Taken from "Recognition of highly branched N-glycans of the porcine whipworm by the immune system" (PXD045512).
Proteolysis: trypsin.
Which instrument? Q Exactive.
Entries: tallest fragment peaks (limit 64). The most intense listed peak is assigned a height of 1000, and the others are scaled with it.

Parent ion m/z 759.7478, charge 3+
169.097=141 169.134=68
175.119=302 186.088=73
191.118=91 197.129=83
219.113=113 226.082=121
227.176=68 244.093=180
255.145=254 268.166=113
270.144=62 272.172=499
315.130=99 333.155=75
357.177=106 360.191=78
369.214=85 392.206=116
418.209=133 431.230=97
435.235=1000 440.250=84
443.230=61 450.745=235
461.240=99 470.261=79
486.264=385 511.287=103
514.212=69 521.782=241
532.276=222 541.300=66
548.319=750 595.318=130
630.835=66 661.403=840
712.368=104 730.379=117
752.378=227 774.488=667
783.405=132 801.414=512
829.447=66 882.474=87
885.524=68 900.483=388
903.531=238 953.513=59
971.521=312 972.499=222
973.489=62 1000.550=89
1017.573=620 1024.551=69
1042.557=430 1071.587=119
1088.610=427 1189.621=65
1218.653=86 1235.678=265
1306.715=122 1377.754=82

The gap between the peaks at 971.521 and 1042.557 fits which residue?
Spacing 71.036 -> alanine (A), residue mass 71.037.

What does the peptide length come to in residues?
It has 21 residues.

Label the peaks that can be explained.
- 169.10: b2
- 169.13: int PV-CO
- 175.12: y1
- 186.09: int AN
- 191.12: int AF-CO
- 197.13: int PV
- 219.11: int AF
- 226.08: int NE-H2O
- 227.18: int LL
- 244.09: int NE
- 255.15: y2-NH3
- 268.17: b3
- 270.14: int PTA
- 272.17: y2
- 315.13: int ANE
- 333.16: int FAN
- 357.18: int NEL
- 360.19: int PVY
- 369.21: int PTAV
- 418.21: y3-NH3
- 431.23: b4
- 435.24: y3
- 440.25: int PTAVA
- 461.24: int PVYT
- 470.26: int NELL
- 511.29: int PTAVAA
- 532.28: b5
- 548.32: y4
- 661.40: y5
- 712.37: b7-H2O
- 730.38: b7
- 774.49: y6
- 783.41: b8-H2O
- 801.41: b8
- 882.47: b9-H2O
- 885.52: y7-H2O
- 900.48: b9
- 903.53: y7
- 953.51: b10-H2O
- 971.52: b10
- 1000.55: y8-NH3
- 1017.57: y8
- 1024.55: b11-H2O
- 1042.56: b11
- 1071.59: y9-NH3
- 1088.61: y9
- 1189.62: b12
- 1218.65: y10-NH3
- 1235.68: y10
- 1306.72: y11
- 1377.75: y12

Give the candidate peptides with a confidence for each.
APVYTPTAVAAFANELLIYPR, 0.95

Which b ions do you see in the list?
b2, b3, b4, b5, b7, b8, b9, b10, b11 and b12.

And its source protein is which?
Epoxide hydrolase (M514_11777, A0A085MVS6), residues 399 to 419.